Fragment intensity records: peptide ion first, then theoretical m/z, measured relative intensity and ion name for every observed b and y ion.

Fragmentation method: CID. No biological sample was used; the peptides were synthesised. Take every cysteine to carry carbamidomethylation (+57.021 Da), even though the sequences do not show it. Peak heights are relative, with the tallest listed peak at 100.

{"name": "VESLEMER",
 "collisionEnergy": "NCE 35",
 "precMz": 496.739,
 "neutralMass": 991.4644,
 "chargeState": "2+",
 "mzs": [893.40,818.36,764.36,689.32,677.33,564.24,558.28,447.21,435.20,429.23,339.17,316.15,304.16,229.12,175.12],
 "intensities": [4,1,100,1,9,18,3,1,10,4,1,5,3,32,2],
 "assignment": ["y7","b7","y6","b6","y5","y4","b5","y7 2+","y3","b4","y5 2+","b3","y2","b2","y1"]}

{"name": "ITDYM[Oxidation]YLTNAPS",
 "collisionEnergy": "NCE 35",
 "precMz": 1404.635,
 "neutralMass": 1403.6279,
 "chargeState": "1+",
 "mzs": [1299.59,1202.54,1131.50,1017.46,916.41,912.41,803.33,765.38,640.26,602.31,493.23],
 "intensities": [1,100,10,3,6,1,4,1,1,1,1],
 "assignment": ["b11","b10","b9","b8","b7","y8","b6","y7","b5","y6","b4"]}

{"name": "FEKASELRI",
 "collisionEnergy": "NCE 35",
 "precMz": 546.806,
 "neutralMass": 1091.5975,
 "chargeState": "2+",
 "mzs": [961.51,945.54,816.49,805.41,692.33,688.40,617.36,563.28,530.33,481.26,476.25,473.27,408.75,405.21,403.21,401.29,309.18,288.20,282.14,277.12],
 "intensities": [1,2,34,1,16,89,55,3,18,27,25,15,100,11,1,40,1,6,1,16],
 "assignment": ["b8","y8","y7","b7","b6","y6","y5","b5","y4","b8 2+","b4","y8 2+","y7 2+","b3","b7 2+","y3","y5 2+","y2","b5 2+","b2"]}

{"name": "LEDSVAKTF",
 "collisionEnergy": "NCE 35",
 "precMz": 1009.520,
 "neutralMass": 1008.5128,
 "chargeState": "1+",
 "mzs": [896.44,844.44,767.39,743.39,652.37,615.30,565.33,544.26,466.27,445.19,395.23,358.16],
 "intensities": [1,100,10,20,11,13,1,11,6,4,15,4],
 "assignment": ["y8","b8","y7","b7","y6","b6","y5","b5","y4","b4","y3","b3"]}

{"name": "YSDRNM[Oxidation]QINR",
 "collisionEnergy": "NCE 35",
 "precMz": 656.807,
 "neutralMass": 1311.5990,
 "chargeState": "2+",
 "mzs": [1138.49,1024.45,947.48,911.37,791.38,783.31,677.34,636.27,575.28,531.76,530.30,522.23,474.25,402.25,392.16,366.13,339.17,289.16,251.10],
 "intensities": [18,9,1,4,13,3,4,17,6,8,9,12,100,6,1,2,1,4,1],
 "assignment": ["b9","b8","y7","b7","y6","b6","y5","b5","y9 2+","y8 2+","y4","b4","y7 2+","y3","b6 2+","b3","y5 2+","y2","b2"]}

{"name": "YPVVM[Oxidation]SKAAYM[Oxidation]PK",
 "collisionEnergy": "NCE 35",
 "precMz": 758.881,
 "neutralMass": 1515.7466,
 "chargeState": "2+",
 "mzs": [1370.65,1353.69,1273.60,1256.64,1157.57,1126.56,1058.50,963.50,911.47,892.46,824.43,821.42,696.34,693.33,685.83,677.35,637.30,628.82,625.30,606.30,579.29,554.26,529.75,482.25,459.26,456.24,411.21,391.20,360.19,348.67,261.12,244.17],
 "intensities": [5,2,100,24,51,36,61,28,56,12,22,36,89,15,20,86,16,42,73,28,59,27,12,3,31,7,3,19,20,2,13,29],
 "assignment": ["b12","y12","b11","y11","y10","b10","y9","b9","y8","b8","y7","b7","y6","b6","b12 2+","y12 2+","b11 2+","y11 2+","y5","b5","y10 2+","y4","y9 2+","b9 2+","b4","y8 2+","b7 2+","y3","b3","y6 2+","b2","y2"]}